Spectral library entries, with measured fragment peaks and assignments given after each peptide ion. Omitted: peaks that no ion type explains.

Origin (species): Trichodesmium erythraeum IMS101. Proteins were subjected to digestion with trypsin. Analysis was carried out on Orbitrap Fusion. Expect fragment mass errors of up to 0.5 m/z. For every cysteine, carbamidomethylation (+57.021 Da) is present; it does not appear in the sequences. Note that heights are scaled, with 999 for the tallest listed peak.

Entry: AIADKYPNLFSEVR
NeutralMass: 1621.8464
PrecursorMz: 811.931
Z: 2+
x: [961.5, 962.4, 1124.5, 1125.5, 185.1, 662.3, 157.1, 644.3, 864.4, 274.1, 637.3, 371.2, 136.1]
intensity: [999, 489, 363, 205, 177, 167, 143, 110, 104, 94, 90, 87, 86]
label: ["y(8)", "y(8) 13C", "y(9)", "y(9) 13C", "b(2)", "b(6)", "a(2) or y(1)-H2O", "b(6)-H2O", "y(7)", "y(2)", "y(5)", "b(4)", "Y immonium"]
Match confidence: 0.99

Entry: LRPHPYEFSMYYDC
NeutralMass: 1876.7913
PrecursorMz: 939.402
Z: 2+
x: [504.3, 294.1, 136.1, 253.2, 179.1, 1258.5, 930.8, 270.1, 1127.4, 893.4, 1109.6, 1040.5, 457.1, 875.5, 1556.8, 440.2]
intensity: [999, 777, 622, 589, 494, 442, 413, 390, 374, 370, 366, 329, 319, 310, 263, 254]
label: ["b(4)", "y(2)", "Y immonium", "b(2)-NH3", "y(1)", "b(10)", "precursor-H2O++", "b(2)", "b(9)", "b(7)", "b(9)-H2O", "b(8)", "y(3)", "b(7)-H2O", "a(12)", "y(3)-NH3"]
Match confidence: 0.99

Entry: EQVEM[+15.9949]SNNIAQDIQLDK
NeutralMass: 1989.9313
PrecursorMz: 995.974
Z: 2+
x: [930.4, 616.4, 503.3, 240.0, 357.2, 339.1, 1043.7, 129.1, 375.2, 1044.4, 1505.7, 262.2]
intensity: [999, 943, 899, 807, 774, 610, 538, 516, 476, 432, 373, 350]
label: ["y(8)", "y(5)", "y(4)", "b(2)-H2O", "b(3)", "b(3)-H2O", "y(9)", "y(1)-H2O", "y(3)", "b(9)-NH3", "y(13)", "y(2)"]
Match confidence: 0.99

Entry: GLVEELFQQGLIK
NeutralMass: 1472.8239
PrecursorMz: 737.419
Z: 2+
x: [833.4, 1075.6, 946.5, 430.3, 1204.6, 541.3, 686.4, 558.3, 143.1, 669.4, 834.4, 171.1, 1076.6, 270.1, 1205.6, 687.3, 668.4, 260.2, 947.5, 147.1, 559.3, 431.2, 816.4, 540.3, 528.3, 399.2, 500.3, 129.1, 1187.5, 670.4, 1057.5]
intensity: [999, 731, 679, 652, 599, 580, 554, 540, 516, 490, 477, 474, 397, 390, 303, 300, 291, 288, 286, 284, 269, 252, 210, 208, 202, 186, 183, 177, 165, 153, 141]
label: ["y(7)", "y(9)", "y(8)", "y(4)", "y(10)", "y(5)-NH3", "y(6)", "y(5)", "a(2)", "y(6)-NH3", "y(7) 13C", "b(2)", "y(9) 13C", "b(3)", "y(10) 13C", "y(6) 13C", "y(6)-H2O", "y(2)", "y(8) 13C", "y(1)", "y(5) 13C", "y(4) 13C", "y(7)-NH3", "y(5)-H2O", "b(5)", "b(4)", "a(5)", "y(1)-H2O", "y(10)-NH3", "y(6)-NH3 13C", "y(9)-H2O"]
Match confidence: 0.99

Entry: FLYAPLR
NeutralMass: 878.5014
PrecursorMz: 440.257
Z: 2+
x: [619.3, 233.2, 620.3, 368.2, 456.3, 175.1, 385.2, 136.1, 732.4, 457.3, 288.2, 602.3, 271.2, 369.2, 261.1, 386.2, 158.1, 715.4]
intensity: [999, 475, 454, 298, 298, 267, 261, 223, 115, 115, 78, 77, 73, 73, 63, 56, 45, 30]
label: ["y(5)", "a(2)", "y(5) 13C", "y(3)-NH3", "y(4)", "y(1)", "y(3)", "Y immonium", "y(6)", "y(4) 13C", "y(2)", "y(5)-NH3", "y(2)-NH3", "y(3)-NH3 13C", "b(2)", "y(3) 13C", "y(1)-NH3", "y(6)-NH3"]
Match confidence: 0.99